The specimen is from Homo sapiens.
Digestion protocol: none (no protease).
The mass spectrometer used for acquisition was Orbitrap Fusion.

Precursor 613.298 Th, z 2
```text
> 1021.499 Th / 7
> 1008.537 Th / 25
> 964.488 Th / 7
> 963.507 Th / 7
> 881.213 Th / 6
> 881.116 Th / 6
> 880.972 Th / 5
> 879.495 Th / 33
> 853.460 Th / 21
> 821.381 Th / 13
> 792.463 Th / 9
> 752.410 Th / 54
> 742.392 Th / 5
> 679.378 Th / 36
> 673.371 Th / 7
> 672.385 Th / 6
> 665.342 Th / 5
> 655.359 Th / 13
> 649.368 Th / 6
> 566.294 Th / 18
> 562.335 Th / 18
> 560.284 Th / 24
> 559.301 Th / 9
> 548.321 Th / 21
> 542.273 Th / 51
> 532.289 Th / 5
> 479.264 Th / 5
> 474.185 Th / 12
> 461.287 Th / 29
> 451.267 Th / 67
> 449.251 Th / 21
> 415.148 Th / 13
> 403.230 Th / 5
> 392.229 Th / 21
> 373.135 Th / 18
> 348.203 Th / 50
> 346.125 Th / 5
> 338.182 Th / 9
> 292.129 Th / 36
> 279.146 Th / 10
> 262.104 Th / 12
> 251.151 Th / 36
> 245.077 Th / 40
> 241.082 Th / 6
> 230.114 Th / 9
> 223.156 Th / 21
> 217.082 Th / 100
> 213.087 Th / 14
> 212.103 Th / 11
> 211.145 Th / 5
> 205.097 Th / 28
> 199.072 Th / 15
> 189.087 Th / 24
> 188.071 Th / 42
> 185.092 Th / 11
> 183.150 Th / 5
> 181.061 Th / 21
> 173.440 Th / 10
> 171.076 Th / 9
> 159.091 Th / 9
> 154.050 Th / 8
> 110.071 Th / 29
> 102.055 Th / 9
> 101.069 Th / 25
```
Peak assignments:
| m/z | ion |
|---|---|
| 205.097 | y1 +W |
| 292.129 | y2 +S |
| 542.273 | y4 +HI |
| 655.359 | y5 +I |
| 752.410 | y6 +P |
| 853.460 | y7 +T |
| 245.077 | b2 +DE |
| 373.135 | b3 +Q |
| 474.185 | b4 +T |
| 821.381 | b7 +PIH |
| 1021.499 | b9 +IS |
| 963.507 | y8-H2O |
| 964.488 | y8-NH3 |
| 217.082 | a2 |
| 348.203 | internal PIH |
| 449.251 | internal TPIH |
| 461.287 | internal PIHI |
| 548.321 | internal PIHIS |
| 102.055 | immonium E |
| 110.071 | immonium H |
| 159.091 | immonium W |
Likeliest peptide: DEQTPIHISW - 0.99
Mods: none
Formula: C55H80N14O18
Theoretical neutral mass: 1224.5775 Da
Intensity explained: 47%
Backbone bonds with an ion: 8 of 9
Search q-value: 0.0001
From protein: Cyclin-dependent kinase inhibitor 3 (CDKN3, Q16667)
Precursor neutral mass: 1224.581 Da
Residues whose order the peaks leave open: D1-E2
Probable second peptide in the scan: SEESILDLRY/2 at m/z 612.81, with y2 338.182, b3 346.125, y3 451.267, y4 566.294, y5 679.378, y6 792.463, y7 879.495, y8 1008.537